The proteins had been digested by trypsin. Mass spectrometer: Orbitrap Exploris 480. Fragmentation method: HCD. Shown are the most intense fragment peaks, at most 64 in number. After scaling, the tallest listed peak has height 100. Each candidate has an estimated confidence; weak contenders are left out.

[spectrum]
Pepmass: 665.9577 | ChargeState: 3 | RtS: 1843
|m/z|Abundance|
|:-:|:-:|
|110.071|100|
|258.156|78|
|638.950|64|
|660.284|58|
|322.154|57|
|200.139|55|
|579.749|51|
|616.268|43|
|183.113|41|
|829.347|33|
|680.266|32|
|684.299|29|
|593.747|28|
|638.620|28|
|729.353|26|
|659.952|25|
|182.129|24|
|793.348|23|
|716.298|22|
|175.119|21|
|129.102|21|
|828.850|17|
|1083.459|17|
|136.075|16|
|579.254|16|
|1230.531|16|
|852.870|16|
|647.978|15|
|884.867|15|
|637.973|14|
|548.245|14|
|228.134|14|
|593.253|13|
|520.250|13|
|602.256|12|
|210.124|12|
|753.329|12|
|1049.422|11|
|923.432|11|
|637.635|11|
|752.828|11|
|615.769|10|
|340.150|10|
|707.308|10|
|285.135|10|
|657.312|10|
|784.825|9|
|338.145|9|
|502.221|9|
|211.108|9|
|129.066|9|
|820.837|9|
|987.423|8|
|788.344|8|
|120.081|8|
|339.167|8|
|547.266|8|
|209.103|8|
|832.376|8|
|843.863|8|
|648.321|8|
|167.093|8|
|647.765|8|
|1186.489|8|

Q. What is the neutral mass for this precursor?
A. 1994.851 Da, found by subtracting 1.00728 from the m/z and multiplying the difference by 3.

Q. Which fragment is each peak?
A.
- 110.071: H immonium
- 258.156: y2-CH4SO
- 660.284: prec-NH3^3
- 322.154: y2
- 200.139: a2
- 616.268: y5-CH4SO
- 829.347: b14-NH3^2
- 680.266: y5
- 684.299: y11-CH4SO^2
- 593.747: b10-NH3^2
- 729.353: y6-CH4SO
- 659.952: prec-H2O^3
- 793.348: y6
- 716.298: y11^2
- 175.119: y1
- 828.850: b14-H2O^2
- 1083.459: y9-CH4SO
- 1230.531: y10-CH4SO
- 852.870: y14-CH4SO^2
- 884.867: y14^2
- 548.245: b5-NH3
- 228.134: b2
- 593.253: b10-H2O^2
- 602.256: b10^2
- 210.124: b2-H2O
- 753.329: y12-CH4SO^2 isotope
- 1049.422: b9-NH3
- 923.432: y8-CH4SO
- 752.828: y12-CH4SO^2
- 615.769: y10-CH4SO^2
- 340.150: b3-NH3
- 707.308: b12-NH3^2
- 285.135: internal HF
- 784.825: y12^2
- 338.145: internal EAH
- 211.108: b2-NH3
- 987.423: y8
- 120.081: F immonium
- 339.167: b3-H2O
- 547.266: b5-H2O
- 209.103: internal AH
- 832.376: b7-NH3
- 647.765: y10^2
- 1186.489: b10-NH3

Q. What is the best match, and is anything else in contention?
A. QVEAHHFC(cam)GHINEDM(ox)R
Confidence in the match: secure